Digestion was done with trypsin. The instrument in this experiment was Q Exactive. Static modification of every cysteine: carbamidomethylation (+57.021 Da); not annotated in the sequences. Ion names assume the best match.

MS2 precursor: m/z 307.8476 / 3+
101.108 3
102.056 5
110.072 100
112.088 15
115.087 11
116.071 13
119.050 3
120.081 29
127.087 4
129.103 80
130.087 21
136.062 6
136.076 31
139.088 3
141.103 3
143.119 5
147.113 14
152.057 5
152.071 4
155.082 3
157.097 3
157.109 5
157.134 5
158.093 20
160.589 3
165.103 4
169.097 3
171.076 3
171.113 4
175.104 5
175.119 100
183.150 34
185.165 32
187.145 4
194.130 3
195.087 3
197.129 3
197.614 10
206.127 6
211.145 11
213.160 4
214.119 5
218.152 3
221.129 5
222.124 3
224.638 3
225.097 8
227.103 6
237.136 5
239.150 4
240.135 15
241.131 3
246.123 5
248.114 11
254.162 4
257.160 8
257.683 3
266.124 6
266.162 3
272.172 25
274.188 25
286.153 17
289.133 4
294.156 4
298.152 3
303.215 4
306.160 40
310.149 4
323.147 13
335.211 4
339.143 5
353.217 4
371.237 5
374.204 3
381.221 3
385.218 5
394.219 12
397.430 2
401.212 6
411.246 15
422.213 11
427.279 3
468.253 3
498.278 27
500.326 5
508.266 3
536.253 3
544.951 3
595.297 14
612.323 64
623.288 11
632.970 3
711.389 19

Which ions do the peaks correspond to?
175.119 is y1; 274.188 is y2; 411.246 is y3; 206.127 is y3^2; 498.278 is y4; 612.323 is y5; 711.389 is y6; 211.145 is b2; 157.109 is y1-18; 158.093 is y1-17; 257.160 is y2-17; 394.219 is y3-17; 197.614 is y3-17^2; 241.131 is y4-17^2; 595.297 is y5-17; 298.152 is y5-17^2; 183.150 is a2; 185.165 is int(IV-28); 213.160 is int(IV); 214.119 is int(VN); 225.097 is int(SH); 237.136 is int(HV); 339.143 is int(NSH); 110.072 is H immonium; 112.088 is R-17 immonium

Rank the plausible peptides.
PIVNSHVR (very strong)

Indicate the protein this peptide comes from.
DNA polymerase delta subunit 3 (NCU07998, Q7SAP2), residues 157 to 164.